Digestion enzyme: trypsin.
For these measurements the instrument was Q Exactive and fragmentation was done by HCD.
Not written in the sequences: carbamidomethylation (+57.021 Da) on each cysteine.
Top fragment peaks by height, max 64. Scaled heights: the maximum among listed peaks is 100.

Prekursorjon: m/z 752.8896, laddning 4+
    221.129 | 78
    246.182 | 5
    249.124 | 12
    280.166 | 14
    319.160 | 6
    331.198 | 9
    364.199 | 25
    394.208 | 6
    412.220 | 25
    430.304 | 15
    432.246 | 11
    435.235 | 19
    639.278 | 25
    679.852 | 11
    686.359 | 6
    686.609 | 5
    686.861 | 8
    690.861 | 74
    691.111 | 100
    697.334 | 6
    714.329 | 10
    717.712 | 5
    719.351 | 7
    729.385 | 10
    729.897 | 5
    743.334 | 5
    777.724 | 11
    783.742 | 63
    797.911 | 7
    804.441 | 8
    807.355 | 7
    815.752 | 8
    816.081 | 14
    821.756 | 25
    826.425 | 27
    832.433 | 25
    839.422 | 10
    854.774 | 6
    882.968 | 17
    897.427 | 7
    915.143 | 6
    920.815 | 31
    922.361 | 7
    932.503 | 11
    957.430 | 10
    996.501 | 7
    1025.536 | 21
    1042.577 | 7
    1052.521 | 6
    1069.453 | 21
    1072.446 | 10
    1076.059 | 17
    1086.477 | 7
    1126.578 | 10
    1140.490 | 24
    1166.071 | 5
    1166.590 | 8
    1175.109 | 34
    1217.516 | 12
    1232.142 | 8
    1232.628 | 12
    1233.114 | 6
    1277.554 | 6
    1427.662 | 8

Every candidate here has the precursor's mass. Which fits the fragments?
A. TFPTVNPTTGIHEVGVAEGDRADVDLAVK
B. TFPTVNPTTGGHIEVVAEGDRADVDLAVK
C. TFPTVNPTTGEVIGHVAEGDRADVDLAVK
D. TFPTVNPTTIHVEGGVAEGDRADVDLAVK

The answer is C.

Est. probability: 99%
Explained peaks: 691.111 [y27(4+) M+1] | 221.129 [a2] | 690.861 [y27(4+)] | 783.742 [y23(3+)] | 1175.109 [y23(2+)] | 920.815 [y27(3+)] | 826.425 [y16(2+)] | 821.756 [y24(3+)] | 412.220 [int PTVN] | 1025.536 [y20(2+)] | 882.968 [y17(2+)] | 1076.059 [y21(2+)] | 430.304 [y4] | 249.124 [b2] | 679.852 [y13(2+)] | 932.503 [y18(2+)] | 1126.578 [y22(2+)] | 729.385 [y14(2+)] | 1232.142 [y24(2+)] | 1166.590 [y23-NH3(2+)] | 797.911 [y15(2+)] | 854.774 [y25(3+)] | 717.712 [y21(3+)] | 246.182 [y2]
Looks chimeric with: YREVNGLPIMESNYFDPSK (3+, m/z 753.70): 331.198 [y3] | 719.351 [b6] | 832.433 [b7] | 957.430 [y8] | 1042.577 [b9] | 1086.477 [y9] | 1217.516 [y10] | 1427.662 [y12]